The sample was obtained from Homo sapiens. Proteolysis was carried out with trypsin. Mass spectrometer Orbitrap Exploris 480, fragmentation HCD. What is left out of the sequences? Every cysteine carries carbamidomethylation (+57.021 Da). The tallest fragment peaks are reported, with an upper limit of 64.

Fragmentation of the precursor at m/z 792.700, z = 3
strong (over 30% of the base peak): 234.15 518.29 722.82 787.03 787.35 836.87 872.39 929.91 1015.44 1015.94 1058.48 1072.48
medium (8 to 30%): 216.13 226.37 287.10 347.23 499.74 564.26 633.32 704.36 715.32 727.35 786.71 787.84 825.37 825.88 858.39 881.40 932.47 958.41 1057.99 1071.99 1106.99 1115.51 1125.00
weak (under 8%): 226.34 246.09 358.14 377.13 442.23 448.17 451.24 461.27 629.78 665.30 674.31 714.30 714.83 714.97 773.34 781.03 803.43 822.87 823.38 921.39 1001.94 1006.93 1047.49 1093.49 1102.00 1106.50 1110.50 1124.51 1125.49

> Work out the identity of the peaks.
ion	m/z
y2 +SK	234.15
y3 +L	347.23
y4 +N	461.27
y5 +G	518.29
y6 +N[+0.9840]	633.32
y7 +A	704.36
y8 +V	803.43
y9 +E	932.47
y15^2	825.37
y20^2	1110.50
b6	727.35
b7^2 +R	442.23
b8^2 +D	499.74
b9^2 +E	564.26
b10^2 +M	629.78
b11^2 +A	665.30
b12^2 +D	722.82
b14^2 +EV	836.87
b15^2 +A	872.39
b16^2 +N[+0.9840]	929.91
b17^2 +G	958.41
b18^2 +N	1015.44
b19^2 +L	1071.99
y2-H2O	216.13
y18-H2O^2	1001.94
b12-NH3^2	714.30
b16-NH3^2	921.39
b18-NH3^2	1006.93
b20-H2O^2	1106.50
b20-NH3^2	1106.99
parent-NH3^3	787.03
N[+0.9840]GN internal	287.10
AN[+0.9840]GN internal	358.14
y15^2 iso1	825.88
b18^2 iso1	1015.94

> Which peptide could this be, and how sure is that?
RQAQQDRDEMADEVAN[+0.9840]GNLSK
Match confidence: 99%

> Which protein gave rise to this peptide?
Myosin-14 (MYH14, Q7Z406), residues 1721 to 1741.

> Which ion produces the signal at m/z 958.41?
m/z 958.41 is identified as b17^2, representing the first 17 residues (RQAQQDRDEMADEVANG), charge 2+.

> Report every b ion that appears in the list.
b6, b7, b8, b9, b10, b11, b12, b14, b15, b16, b17, b18 and b19.